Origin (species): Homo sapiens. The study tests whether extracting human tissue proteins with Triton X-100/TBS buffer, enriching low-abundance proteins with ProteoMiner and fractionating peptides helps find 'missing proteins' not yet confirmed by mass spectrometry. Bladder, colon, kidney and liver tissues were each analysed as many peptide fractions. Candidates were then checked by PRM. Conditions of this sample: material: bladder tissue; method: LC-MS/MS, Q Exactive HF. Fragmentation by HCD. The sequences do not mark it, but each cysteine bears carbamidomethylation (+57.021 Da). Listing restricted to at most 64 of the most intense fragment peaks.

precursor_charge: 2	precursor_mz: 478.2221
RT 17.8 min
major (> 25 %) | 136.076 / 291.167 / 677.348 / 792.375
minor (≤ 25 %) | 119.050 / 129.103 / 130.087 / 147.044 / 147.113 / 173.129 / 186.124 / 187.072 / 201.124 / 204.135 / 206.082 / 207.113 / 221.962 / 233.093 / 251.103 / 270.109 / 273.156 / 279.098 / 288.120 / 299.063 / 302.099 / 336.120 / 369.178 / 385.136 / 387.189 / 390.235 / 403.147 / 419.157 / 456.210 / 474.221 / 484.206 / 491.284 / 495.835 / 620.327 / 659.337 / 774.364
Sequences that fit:
1) YDGETVSGK (confidence 99%)
Precursor error: +0.2 ppm; Intensity explained: 83%; Bond coverage: 8 of 8; From protein: Vacuolar protein sorting-associated protein 26B (VPS26B, Q4G0F5); Protein positions: 41-49; Taxon: Homo sapiens
Identified fragments: 129.103 -> y1-H2O, 130.087 -> y1-NH3, 136.076 -> imm(Y), 147.113 -> y1, 173.129 -> int(TV-CO), 186.124 -> y2-H2O, 187.072 -> int(GE), 201.124 -> int(TV), 204.135 -> y2, 251.103 -> a2, 270.109 -> int(GET-H2O), 273.156 -> y3-H2O, 279.098 -> b2, 288.120 -> int(GET), 291.167 -> y3, 302.099 -> int(DGE), 336.120 -> b3, 387.189 -> int(GETV), 390.235 -> y4, 403.147 -> int(DGET), 491.284 -> y5, 620.327 -> y6, 659.337 -> y7-H2O, 677.348 -> y7, 774.364 -> y8-H2O, 792.375 -> y8